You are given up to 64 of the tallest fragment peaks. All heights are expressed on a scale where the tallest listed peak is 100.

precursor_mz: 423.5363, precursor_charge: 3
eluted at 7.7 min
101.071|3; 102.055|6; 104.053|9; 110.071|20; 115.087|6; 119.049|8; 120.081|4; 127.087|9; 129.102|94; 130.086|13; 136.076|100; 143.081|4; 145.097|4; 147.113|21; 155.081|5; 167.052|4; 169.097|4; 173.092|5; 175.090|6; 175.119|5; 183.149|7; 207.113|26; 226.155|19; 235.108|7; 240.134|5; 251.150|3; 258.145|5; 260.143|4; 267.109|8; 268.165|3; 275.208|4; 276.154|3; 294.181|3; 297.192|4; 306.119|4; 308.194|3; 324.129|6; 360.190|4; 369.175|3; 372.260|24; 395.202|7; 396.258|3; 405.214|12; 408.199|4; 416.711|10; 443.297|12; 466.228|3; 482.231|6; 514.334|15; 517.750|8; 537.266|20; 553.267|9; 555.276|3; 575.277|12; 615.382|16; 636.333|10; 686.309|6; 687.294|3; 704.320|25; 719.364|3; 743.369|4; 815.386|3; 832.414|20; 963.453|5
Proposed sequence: YAAMKEGNQEK
Reliability: near certain, 99%
Bonds covered: 8 of 10 | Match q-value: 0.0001 | Protein: Corrinoid adenosyltransferase MMAB (MMAB, Q96EY8) | Residues: 226-236 | Neutral mass: 1267.587 Da
Peak identities: 136.076 -> imm. Y; 129.102 -> y1-H2O; 207.113 -> a2; 704.320 -> y6; 147.113 -> y1; 832.414 -> y7; 130.086 -> y1-NH3; 575.277 -> y5; 416.711 -> y7++; 553.267 -> y10++; 104.053 -> imm. M; 517.750 -> y9++; 235.108 -> b2; 686.309 -> y6-H2O; 482.231 -> y8++; 102.055 -> imm. E; 115.087 -> internal-AA-CO; 258.145 -> y2-H2O; 963.453 -> y8; 143.081 -> internal-AA; 408.199 -> y7-NH3++; 260.143 -> internal-MK; 815.386 -> y7-NH3; 687.294 -> y6-NH3; 276.154 -> y2; 101.071 -> imm. Q
Likely also present: EEKPAVTAAPKK, 3+, precursor 423.58. Ions: 275.208 -> y2; 372.260 -> y3; 443.297 -> y4; 514.334 -> y5; 555.276 -> b5; 615.382 -> y6

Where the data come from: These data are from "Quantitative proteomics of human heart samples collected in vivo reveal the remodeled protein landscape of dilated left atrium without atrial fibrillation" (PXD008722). Sample: Homo sapiens. Recorded for this sample: material: right atrium biopsy; clinical group: mitral valve regurgitation; fraction: 10. Proteins were proteolysed with trypsin. Run on Q Exactive, fragmented with HCD.